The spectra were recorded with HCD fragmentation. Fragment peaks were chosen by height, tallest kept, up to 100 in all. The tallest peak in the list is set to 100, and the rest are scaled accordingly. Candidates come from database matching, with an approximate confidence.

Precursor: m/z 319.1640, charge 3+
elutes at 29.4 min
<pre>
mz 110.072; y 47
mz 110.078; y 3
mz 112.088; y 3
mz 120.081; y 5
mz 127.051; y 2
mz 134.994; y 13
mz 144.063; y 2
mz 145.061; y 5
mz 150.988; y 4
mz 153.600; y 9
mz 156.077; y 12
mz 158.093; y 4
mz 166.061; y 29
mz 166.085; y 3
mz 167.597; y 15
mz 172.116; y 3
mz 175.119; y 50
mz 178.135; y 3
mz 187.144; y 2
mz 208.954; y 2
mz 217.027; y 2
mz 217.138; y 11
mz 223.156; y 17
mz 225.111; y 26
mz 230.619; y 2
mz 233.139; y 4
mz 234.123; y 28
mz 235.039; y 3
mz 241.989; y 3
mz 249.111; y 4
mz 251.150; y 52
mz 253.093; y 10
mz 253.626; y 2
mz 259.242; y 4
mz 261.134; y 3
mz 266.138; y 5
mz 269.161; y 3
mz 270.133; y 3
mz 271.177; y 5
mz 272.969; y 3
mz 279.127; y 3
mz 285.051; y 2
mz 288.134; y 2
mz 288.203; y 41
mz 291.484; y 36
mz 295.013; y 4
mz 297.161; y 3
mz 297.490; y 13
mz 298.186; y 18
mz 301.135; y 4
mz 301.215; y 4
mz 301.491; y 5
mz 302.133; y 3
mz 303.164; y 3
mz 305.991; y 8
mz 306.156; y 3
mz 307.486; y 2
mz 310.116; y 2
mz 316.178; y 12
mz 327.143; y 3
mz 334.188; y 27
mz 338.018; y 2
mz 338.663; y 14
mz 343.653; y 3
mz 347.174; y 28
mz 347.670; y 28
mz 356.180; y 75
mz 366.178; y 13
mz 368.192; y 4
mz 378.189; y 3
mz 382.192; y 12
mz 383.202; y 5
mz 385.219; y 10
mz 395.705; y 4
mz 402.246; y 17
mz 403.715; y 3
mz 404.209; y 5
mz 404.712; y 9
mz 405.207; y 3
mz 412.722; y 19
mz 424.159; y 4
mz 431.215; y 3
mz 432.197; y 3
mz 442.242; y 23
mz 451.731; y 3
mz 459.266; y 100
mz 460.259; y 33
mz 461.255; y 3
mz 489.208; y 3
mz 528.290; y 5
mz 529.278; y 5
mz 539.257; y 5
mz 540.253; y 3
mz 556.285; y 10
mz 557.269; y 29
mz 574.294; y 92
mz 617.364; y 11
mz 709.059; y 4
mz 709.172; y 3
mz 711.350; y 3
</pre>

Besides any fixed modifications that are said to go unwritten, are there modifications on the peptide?
Yes. What should be reported: deamidation on N4.

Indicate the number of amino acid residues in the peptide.
The peptide has 8 residues.

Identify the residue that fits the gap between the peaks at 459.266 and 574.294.
Gap of 115.028 observed, consistent with residue mass 115.027 for asparagine (N) with deamidation.

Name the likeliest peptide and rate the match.
MIHN(deam)GNLR 0.99

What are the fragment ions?
imm. H (110.072) | imm. R-NH3 (112.088) | y1-NH3 (158.093) | y1 (175.119) | a2 (217.138) | IH-CO internal (223.156) | b4 2+ (249.111) | IH internal (251.150) | HN(deam) internal (253.093) | y2-NH3 (271.177) | y2 (288.203) | HN(deam)G internal (310.116) | y6-NH3 2+ (347.670) | y6 2+ (356.180) | IHN(deam) internal (366.178) | b3 (382.192) | y3-NH3 (385.219) | y3 (402.246) | y7-NH3 2+ (404.209) | y7 2+ (412.722) | HN(deam)GN internal (424.159) | y4-NH3 (442.242) | y4 (459.266) | y5-NH3 (557.269) | y5 (574.294) | y6 (711.350)

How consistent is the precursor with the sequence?
The calculated value is m/z 319.1641, and the resulting error is -0.4 ppm.

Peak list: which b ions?
b3 and b4.